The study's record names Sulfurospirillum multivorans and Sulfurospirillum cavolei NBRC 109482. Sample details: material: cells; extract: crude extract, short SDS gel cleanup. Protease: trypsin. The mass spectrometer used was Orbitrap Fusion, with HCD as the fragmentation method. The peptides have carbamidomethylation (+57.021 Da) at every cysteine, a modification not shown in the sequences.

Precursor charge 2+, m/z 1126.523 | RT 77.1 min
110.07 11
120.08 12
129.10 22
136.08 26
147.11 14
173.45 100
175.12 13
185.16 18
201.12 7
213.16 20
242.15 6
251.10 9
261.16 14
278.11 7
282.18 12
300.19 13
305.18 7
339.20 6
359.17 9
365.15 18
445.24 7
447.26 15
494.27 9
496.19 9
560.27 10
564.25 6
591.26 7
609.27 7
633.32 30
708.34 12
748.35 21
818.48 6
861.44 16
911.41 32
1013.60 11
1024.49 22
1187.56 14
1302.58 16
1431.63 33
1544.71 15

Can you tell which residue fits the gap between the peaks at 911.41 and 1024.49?
The gap amounts to 113.08; the matching residue is leucine or isoleucine (L/I) at residue mass 113.08.

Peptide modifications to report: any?
No modification to report.

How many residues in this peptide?
Residue count: 19.

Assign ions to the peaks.
129.10 y1-18, 136.08 immonium Y, 147.11 y1, 185.16 a2, 213.16 b2, 251.10 internal-SY, 261.16 y2, 278.11 internal-YN, 282.18 b3-18, 300.19 b3, 359.17 internal-NMI, 365.15 internal-SYN, 445.24 b4-18, 447.26 y4, 496.19 internal-SYNM, 560.27 b5-17, 633.32 y6, 708.34 b6, 748.35 y7, 911.41 y8, 1024.49 y9, 1187.56 y10, 1302.58 y11, 1431.63 y12, 1544.71 y13

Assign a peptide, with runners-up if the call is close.
- LVSYNMIEDYIYDGESVNK: 99%

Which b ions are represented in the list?
b2, b3 and b6.